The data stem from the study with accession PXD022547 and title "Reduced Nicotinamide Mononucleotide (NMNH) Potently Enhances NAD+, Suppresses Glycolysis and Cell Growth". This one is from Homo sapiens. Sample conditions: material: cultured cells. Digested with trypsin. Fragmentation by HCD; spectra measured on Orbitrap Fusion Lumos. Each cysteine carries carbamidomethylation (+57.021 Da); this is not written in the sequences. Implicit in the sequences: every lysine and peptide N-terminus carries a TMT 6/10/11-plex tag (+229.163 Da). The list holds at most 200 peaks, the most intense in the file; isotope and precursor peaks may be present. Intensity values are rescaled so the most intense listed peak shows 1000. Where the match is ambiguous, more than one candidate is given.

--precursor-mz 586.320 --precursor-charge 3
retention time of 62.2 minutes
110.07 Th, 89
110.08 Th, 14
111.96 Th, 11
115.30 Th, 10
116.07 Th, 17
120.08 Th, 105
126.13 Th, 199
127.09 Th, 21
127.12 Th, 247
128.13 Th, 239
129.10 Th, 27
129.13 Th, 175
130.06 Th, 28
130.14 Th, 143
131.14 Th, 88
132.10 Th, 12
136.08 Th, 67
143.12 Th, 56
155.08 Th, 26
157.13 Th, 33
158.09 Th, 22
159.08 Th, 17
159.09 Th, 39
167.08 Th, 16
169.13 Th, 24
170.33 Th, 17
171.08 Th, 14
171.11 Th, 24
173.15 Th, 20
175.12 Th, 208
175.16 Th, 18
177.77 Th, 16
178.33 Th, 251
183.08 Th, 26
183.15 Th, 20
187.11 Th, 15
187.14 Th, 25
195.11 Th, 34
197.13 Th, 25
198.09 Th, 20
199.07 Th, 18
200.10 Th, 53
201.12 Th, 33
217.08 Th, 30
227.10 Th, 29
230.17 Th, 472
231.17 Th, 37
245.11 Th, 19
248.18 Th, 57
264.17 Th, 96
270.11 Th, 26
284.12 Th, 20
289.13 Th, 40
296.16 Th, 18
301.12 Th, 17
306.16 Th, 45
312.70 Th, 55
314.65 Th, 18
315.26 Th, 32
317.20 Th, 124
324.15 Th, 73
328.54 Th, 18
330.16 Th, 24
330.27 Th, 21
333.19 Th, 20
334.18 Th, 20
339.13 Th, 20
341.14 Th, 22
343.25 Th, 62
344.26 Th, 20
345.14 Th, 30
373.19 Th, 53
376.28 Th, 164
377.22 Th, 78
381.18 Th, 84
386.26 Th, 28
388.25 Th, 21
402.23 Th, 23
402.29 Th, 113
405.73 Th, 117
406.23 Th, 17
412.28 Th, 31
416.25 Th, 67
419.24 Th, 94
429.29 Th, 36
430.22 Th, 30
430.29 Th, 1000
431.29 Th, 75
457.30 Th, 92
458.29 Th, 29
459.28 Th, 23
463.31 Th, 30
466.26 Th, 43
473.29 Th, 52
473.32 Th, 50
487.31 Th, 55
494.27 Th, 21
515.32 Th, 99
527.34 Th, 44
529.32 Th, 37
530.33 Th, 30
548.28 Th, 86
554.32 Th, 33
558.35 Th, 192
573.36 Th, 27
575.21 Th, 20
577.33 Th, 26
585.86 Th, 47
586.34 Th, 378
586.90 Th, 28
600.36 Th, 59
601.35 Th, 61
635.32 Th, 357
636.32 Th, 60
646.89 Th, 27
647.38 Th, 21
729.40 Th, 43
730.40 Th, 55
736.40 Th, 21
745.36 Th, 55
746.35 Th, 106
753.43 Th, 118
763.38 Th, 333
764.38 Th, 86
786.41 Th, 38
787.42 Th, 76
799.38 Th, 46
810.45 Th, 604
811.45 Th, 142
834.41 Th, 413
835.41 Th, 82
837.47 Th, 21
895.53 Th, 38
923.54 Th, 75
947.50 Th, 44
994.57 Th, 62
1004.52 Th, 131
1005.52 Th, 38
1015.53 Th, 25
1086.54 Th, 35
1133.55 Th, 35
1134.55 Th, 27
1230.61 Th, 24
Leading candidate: SIPPEGLAQSELMR [99%]
Mods: only the fixed ones | Elemental formula: C73[13C]4H130N19[15N]O24S | Cleavages seen: 13 of 13 | Neutral mass: 1755.938 Da
Fragment assignments:
tag reporter 126.13
tag reporter 127.12
tag reporter 128.13
tag reporter 129.13
tag reporter 130.14
tag reporter 131.14
internal GL-28 143.12
y1-17 158.09
internal GL 171.11
y1 175.12
internal PP 195.11
internal SE-18 199.07
internal AQ 200.10
internal SE 217.08
internal PE 227.10
cleaved tag 230.17
cleaved tag M+1 231.17
internal PEG 284.12
y2-17 289.13
y2 306.16
b1 317.20
internal PPE 324.15
internal SEL 330.16
internal QSE 345.14
y6-18^2+ 373.19
internal PPEG 381.18
a2 402.29
b2-18 412.28
y3 419.24
b2 430.29
b2 M+1 431.29
b3 527.34
y4 548.28
y5 635.32
y5 M+1 636.32
y6-18 745.36
y6-17 746.35
b5 753.43
y6 763.38
y6 M+1 764.38
b6 810.45
b6 M+1 811.45
y7 834.41
y7 M+1 835.41
b7 923.54
y8 947.50
b8 994.57
y9 1004.52
y9 M+1 1005.52
y10 1133.55
y10 M+1 1134.55
y11 1230.61